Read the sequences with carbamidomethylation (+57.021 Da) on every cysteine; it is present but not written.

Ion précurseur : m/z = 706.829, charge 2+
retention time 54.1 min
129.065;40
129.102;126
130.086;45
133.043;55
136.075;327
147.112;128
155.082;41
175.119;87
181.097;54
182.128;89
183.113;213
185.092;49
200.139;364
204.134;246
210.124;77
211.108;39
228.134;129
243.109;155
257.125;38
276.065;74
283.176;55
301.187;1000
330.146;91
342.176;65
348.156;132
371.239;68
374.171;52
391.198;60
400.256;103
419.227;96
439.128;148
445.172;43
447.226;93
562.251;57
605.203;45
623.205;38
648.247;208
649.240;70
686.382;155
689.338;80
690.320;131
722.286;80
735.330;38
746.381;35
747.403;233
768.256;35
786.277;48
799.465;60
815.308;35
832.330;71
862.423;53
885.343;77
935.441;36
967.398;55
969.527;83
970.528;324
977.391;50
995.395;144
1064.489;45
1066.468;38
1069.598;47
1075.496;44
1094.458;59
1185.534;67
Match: QVYCDPSYVPGK
Estimated confidence: 99%
Modified residues: only the fixed ones | Formula: C63H93N15O20S | Explained intensity: 62% | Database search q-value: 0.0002 | Precursor neutral mass: 1411.643 Da | Order taken from the database: Q1-V2, P6-Y8
Assignments: 301.19 y3; 200.14 a2; 136.08 Y immonium; 204.13 y2; 747.40 y7; 648.25 b5-18; 439.13 YCD internal; 995.40 b8-18; 348.16 PSY internal; 228.13 b2; 147.11 y1; 129.10 y1-18; 400.26 y4; 447.23 PSYV internal; 330.15 PSY-18 internal; 210.12 b2-18; 276.07 CD internal; 832.33 b7-18; 1185.53 y10; 391.20 b3; 1094.46 b9-18; 283.18 y3-18; 133.04 C(cam) immonium; 862.42 y8; 374.17 b3-17; 185.09 PS internal; 130.09 y1-17; 155.08 PG internal; 211.11 b2-17

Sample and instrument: Sample details: organism: Cuerna striata; material: spermatostyles (pooled from several males); extract: SDS-PAGE gel slice, in-gel tryptic digest; fraction: gel slice 2. Digest: trypsin. The instrument was Orbitrap Fusion Lumos.